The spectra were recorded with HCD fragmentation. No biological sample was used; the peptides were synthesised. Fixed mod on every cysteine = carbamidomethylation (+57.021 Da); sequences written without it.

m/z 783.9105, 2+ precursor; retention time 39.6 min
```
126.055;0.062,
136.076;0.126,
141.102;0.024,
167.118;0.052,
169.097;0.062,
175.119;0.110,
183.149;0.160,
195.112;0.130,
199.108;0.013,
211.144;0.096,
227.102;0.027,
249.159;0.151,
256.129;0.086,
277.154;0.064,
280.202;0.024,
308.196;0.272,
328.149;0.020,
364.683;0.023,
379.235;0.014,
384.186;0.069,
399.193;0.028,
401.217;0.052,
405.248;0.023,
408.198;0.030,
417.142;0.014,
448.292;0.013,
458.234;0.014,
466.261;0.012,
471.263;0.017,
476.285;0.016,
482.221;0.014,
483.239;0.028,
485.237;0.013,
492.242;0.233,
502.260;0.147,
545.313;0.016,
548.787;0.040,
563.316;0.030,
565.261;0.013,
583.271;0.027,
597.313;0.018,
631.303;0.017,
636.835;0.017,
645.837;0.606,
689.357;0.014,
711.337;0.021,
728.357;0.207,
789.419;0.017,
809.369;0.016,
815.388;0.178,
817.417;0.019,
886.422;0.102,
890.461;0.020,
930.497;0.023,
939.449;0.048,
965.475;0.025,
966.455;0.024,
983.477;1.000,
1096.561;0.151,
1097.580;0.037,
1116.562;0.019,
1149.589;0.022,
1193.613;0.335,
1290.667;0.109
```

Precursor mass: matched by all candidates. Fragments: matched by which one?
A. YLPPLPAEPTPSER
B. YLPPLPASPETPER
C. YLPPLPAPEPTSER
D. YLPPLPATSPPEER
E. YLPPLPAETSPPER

B
Compare the matched b and y ions: 14 for A, 18 for B, 14 for C, 14 for D and 15 for E.

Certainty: 99%
Fragment annotation:
136.076,Y immonium
141.102,internal PA-CO
167.118,internal PP-CO
169.097,internal PA
175.119,y1
183.149,internal LP-CO
195.112,internal PP
199.108,internal TP
211.144,internal LP
227.102,internal PE
249.159,a2
256.129,internal PAS
277.154,b2
308.196,internal LPP
328.149,internal PET
379.235,internal PLPA
384.186,y3-NH3
399.193,y7-H2O 2+
401.217,y3
405.248,internal PPLP
408.198,y7 2+
471.263,b4
476.285,internal PPLPA
482.221,internal PASPE
483.239,y9-H2O 2+
485.237,y4-NH3
492.242,y9 2+
502.260,y4
548.787,y10 2+
563.316,internal PPLPAS
583.271,internal PASPET
597.313,y11 2+
631.303,y5
636.835,y12-H2O 2+
645.837,y12 2+
728.357,y6
815.388,y7
886.422,y8
965.475,y9-H2O
966.455,y9-NH3
983.477,y9
1096.561,y10
1193.613,y11
1290.667,y12